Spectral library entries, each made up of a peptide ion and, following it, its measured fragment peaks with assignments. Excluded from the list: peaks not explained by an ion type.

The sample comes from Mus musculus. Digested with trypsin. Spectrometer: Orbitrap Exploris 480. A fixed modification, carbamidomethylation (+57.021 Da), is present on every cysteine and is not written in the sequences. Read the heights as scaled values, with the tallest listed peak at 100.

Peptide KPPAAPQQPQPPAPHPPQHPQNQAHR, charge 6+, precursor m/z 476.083
• [110.071 46] imm H
• [141.101 7] internal-PA-CO
• [169.096 9] internal-PA
• [175.118 21] y1
• [195.111 6] internal-PP
• [198.122 14] internal-PQ-CO
• [207.122 8] internal-PH-CO
• [226.117 41] internal-PQ
• [235.118 19] internal-PH
• [266.149 17] internal-PPA
• [337.189 19] b7-NH3^2+
• [394.244 7] b4
• [403.207 7] internal-PAPH
• [460.228 12] internal-HPPQ
• [465.282 40] b5
• [491.259 6] internal-PQPPA
• [500.259 11] internal-PPAPH
• [625.312 19] y5
• [690.388 21] b7
• [753.373 11] y6
• [850.422 75] y7
• [987.486 7] y8
• [1212.594 20] y10
• [1292.619 9] y11-NH3
• [1309.642 100] y11
• [1446.703 7] y12
• [1543.753 13] y13
• [1808.896 20] y16
Assignment confidence: 99%

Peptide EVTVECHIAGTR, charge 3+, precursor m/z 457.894
• [110.071 40] imm H
• [175.118 48] y1
• [201.122 95] a2
• [211.106 56] b2-H2O
• [312.153 20] b3-H2O
• [333.186 24] y3
• [404.223 87] y4
• [517.308 77] y5
• [654.366 98] y6
• [814.392 63] y7
• [925.425 72] y8-H2O
• [943.435 100] y8
• [1042.504 32] y9
• [1143.548 32] y10
Assignment confidence: 99%

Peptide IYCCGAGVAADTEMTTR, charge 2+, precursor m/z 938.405
• [133.042 22] imm C(cam)
• [136.075 12] imm Y
• [175.118 9] y1
• [249.158 18] a2
• [276.166 3] y2
• [277.152 16] b2
• [289.094 6] internal-CGA
• [321.065 9] internal-CC
• [324.099 5] internal-YC
• [377.213 5] y3
• [378.086 12] internal-CCG
• [437.181 10] b3
• [449.124 7] internal-CCGA
• [508.250 7] y4
• [637.291 4] y5
• [738.340 31] y6
• [836.341 3] y7-NH3
• [853.363 18] y7
• [924.404 36] y8
• [995.439 100] y9
• [1094.510 22] y10
• [1151.528 81] y11
• [1222.573 21] y12
• [1279.590 37] y13
• [1439.621 43] y14
• [1599.648 15] y15
Assignment confidence: 99%

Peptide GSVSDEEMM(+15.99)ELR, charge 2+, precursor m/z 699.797
• [175.118 51] y1
• [226.118 41] b3-H2O
• [288.203 22] y2
• [564.277 13] y4
• [631.316 19] y5-CH4SO
• [695.315 32] y5
• [760.362 23] y6-CH4SO
• [824.354 22] y6
• [889.407 37] y7-CH4SO
• [953.413 53] y7
• [1004.425 49] y8-CH4SO
• [1068.424 24] y8
• [1091.459 100] y9-CH4SO
• [1155.456 73] y9
Assignment confidence: 95%
Alternatives: GSVSDEEM(+15.99)MELR (confidence 5%)